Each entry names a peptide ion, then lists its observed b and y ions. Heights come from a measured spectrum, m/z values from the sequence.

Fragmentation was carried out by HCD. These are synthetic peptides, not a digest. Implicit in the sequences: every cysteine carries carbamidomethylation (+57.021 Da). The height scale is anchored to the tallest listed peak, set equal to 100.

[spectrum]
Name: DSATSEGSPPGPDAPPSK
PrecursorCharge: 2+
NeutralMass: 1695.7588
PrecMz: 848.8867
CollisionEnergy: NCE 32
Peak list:
147.113,1 y1; 203.066,3 b2; 234.145,3 y2; 274.103,9 b3; 331.198,8 y3; 375.151,9 b4; 428.250,52 y4; 462.183,2 b5;
481.751,14 y10++; 499.287,15 y5; 648.247,3 b7; 711.367,7 y7; 735.279,3 b8; 768.389,9 y8; 865.441,16 y9; 962.494,100 y10;
1049.526,10 y11; 1106.548,22 y12; 1198.486,6 b13; 1235.590,6 y13; 1269.523,3 b14; 1322.622,7 y14

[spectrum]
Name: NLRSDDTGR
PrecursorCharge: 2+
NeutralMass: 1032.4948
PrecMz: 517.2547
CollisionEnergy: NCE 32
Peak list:
175.119,20 y1; 228.134,4 b2; 232.140,2 y2; 333.188,100 y3; 384.235,7 b3; 403.691,3 y7++; 430.199,2 b8++; 448.215,20 y4;
563.242,3 y5; 586.294,22 b5; 650.274,21 y6; 701.321,90 b6; 802.369,5 b7; 859.390,12 b8

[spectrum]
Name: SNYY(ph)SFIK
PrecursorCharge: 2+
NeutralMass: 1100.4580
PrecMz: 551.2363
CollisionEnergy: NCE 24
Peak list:
147.113,30 y1; 202.082,58 b2; 260.197,7 y2; 365.146,7 b3; 407.265,4 y3; 450.699,24 y6++; 494.297,26 y4; 507.720,14 y7++;
608.175,3 b4; 737.327,58 y5; 900.390,100 y6; 1014.433,2 y7

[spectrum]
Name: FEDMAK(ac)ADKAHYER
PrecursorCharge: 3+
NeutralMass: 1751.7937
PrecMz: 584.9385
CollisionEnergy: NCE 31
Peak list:
175.119,6 y1; 277.118,15 b2; 302.646,1 y4++; 304.162,1 y2; 392.145,14 b3; 402.212,5 y6++; 459.725,1 y7++; 467.225,8 y3;
495.244,8 y8++; 580.296,22 y9++; 604.284,12 y4; 615.815,35 y10++; 675.321,11 y5; 681.335,28 y11++; 738.849,100 y12++; 803.370,43 y13++;
918.443,11 y7; 989.480,22 y8; 1159.585,6 y9; 1230.623,2 y10